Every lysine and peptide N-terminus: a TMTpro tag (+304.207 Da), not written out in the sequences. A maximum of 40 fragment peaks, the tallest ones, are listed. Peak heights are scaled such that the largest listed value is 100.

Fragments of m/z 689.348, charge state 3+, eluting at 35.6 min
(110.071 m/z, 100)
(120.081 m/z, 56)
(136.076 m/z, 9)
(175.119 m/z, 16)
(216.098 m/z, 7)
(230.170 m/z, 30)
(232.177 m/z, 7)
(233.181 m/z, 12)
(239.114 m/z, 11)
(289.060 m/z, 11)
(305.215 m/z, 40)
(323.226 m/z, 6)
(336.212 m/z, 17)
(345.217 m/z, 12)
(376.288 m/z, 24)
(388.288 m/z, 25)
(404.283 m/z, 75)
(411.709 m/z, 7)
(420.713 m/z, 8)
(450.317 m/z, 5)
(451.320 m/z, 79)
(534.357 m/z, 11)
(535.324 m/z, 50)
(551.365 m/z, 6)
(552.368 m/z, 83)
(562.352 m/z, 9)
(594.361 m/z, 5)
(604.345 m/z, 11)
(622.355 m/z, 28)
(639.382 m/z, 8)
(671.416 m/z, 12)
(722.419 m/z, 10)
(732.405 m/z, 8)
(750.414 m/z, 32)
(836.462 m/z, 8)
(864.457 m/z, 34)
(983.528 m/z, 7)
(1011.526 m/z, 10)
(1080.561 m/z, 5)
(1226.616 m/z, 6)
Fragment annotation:
Imm-H 110.071
y2 552.368
y1 451.320
b1 404.283
Imm-F 120.081
b2 535.324
whole tag 305.215
b5 864.457
b4 750.414
b3 622.355
a1 376.288
y3-H2O(2+) 336.212
y3-H2O 671.416
y3(2+) 345.217
y2-H2O 534.357
internal HT 239.114
b3-H2O 604.345
internal C[Trioxidation]H 289.060
a4 722.419
b6 1011.526
a5 836.462
y4(2+) 420.713
b4-H2O 732.405
a6 983.528
internal SQ 216.098
y4-H2O(2+) 411.709
b8 1226.616
a3 594.361
Possible peptides:
1) VMSQNFTNC[Trioxidation]HTK (0.90)
Monoisotopic mass: 2065.0218 Da; Cleavages seen: 10 of 11; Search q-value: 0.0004; Source protein: Ras GTPase-activating protein-binding protein 1 (G3BP1, Q13283); Neutral mass: 2065.022 Da; Order not shown by the fragments: T7-N8

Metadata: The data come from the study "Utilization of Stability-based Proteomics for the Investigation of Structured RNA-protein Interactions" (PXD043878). The analysed material came from Homo sapiens. Experimental condition: strain: LNCaP; material: nuclear lysate. Proteolytic enzyme: trypsin. Instrument = Orbitrap Exploris 480; fragmentation = HCD.